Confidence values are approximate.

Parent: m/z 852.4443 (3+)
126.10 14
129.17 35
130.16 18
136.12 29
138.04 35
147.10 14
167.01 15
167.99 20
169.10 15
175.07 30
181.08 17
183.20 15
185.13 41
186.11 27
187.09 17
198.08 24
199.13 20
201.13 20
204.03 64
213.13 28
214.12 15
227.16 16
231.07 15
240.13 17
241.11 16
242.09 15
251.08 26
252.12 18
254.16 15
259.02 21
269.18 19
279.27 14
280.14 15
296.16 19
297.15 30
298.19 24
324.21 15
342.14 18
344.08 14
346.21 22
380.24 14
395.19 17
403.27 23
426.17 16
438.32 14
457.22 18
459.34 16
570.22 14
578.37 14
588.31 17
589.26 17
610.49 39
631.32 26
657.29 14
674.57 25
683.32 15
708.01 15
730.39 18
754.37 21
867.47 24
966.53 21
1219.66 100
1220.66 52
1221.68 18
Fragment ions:
1219.66 y11
1220.66 y11 13C
610.49 y11++
297.15 b3-H3PO4
175.07 y1
631.32 y5
674.57 y12++
198.08 b2-H3PO4
867.47 y7
403.27 y3
966.53 y8
754.37 b6 or y20+++
296.16 b2
730.39 y6
395.19 b3
426.17 b4-H3PO4
Possible peptides:
  S[Phospho]QVETEDLILKPGVVHVIDIDR - 85%
  SQVET[Phospho]EDLILKPGVVHVIDIDR - 15%
Mods: phosphorylation on S1 | Calculated monoisotopic mass: 2554.3044 Da | Matched intensity: 34% | From protein: Aquaporin-4 (Aqp4, P55088) | Residues: 285-306 | Stretches of unproven order: S1-Q2, E4-L10, P12-V14, I18-D19, I20-D21

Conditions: The biological source of the sample is Mus musculus. Instrument used: Orbitrap Fusion Lumos. Expect fragment mass errors of up to 0.5 m/z.